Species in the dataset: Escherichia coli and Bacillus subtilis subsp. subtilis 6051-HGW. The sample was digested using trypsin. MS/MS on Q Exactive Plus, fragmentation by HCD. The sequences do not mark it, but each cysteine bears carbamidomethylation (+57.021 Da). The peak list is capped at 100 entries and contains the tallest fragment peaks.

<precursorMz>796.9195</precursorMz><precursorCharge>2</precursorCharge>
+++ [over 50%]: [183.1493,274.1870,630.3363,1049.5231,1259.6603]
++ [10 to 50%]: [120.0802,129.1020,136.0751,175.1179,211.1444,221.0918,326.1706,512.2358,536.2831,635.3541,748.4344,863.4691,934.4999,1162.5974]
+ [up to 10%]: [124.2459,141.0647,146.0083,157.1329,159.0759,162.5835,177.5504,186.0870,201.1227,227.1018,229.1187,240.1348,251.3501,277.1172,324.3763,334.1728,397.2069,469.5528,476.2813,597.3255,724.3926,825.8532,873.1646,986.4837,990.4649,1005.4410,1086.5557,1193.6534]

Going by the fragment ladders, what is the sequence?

A precursor at m/z 796.9195 with charge 2+ means a neutral mass of 1591.824 Da.

y ions, from the C-terminus, starting at water plus a proton (19.018):
y1 175.1179: +156.1001 = R
y2 274.1870: +99.0691 = V
y4 536.2831: +262.0961 = perhaps D + F, or M + M (order unknown)
y5 635.3541: +99.0710 = V
y6 748.4344: +113.0803 = L/I
y7 863.4691: +115.0347 = D
y8 934.4999: +71.0308 = A
y9 1049.5231: +115.0232 = D
y10 1162.5974: +113.0743 = L/I
y11 1259.6603: +97.0629 = P
Intact peptide (MH+) less the final y ion: 333.17 = unidentified residues

b ladder as read from the N-terminus, with a proton (1.007) as the base:
b2 221.0918: +220.0845 = perhaps G + Y (order unknown)
b3 334.1728: +113.0810 = L/I

Result: [220.0845]LPLDADLV[262.0961]VR, incomplete where a mass is shown. Leu and Ile weigh the same, so both are written L.

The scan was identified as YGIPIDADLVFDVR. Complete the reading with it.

YG weighs 220.085, for the gap of 220.0845.
FD weighs 262.095, for the gap of 262.0961.
Calculated mass 1591.825 Da; observed 1591.824 Da.

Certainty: 0.99
Ions assigned: imm(F) at 120.0802 | imm(Y) at 136.0751 | y1 at 175.1179 | internal IP-CO at 183.1493 | internal ID-CO at 201.1227 | internal IP at 211.1444 | b2 at 221.0918 | internal ID at 229.1187 | y2 at 274.1870 | internal PID at 326.1706 | b3 at 334.1728 | internal PIDA at 397.2069 | internal PIDAD at 512.2358 | y4 at 536.2831 | y11^2 at 630.3363 | y5 at 635.3541 | y6 at 748.4344 | y7 at 863.4691 | y8 at 934.4999 | y9 at 1049.5231 | y10 at 1162.5974 | y11 at 1259.6603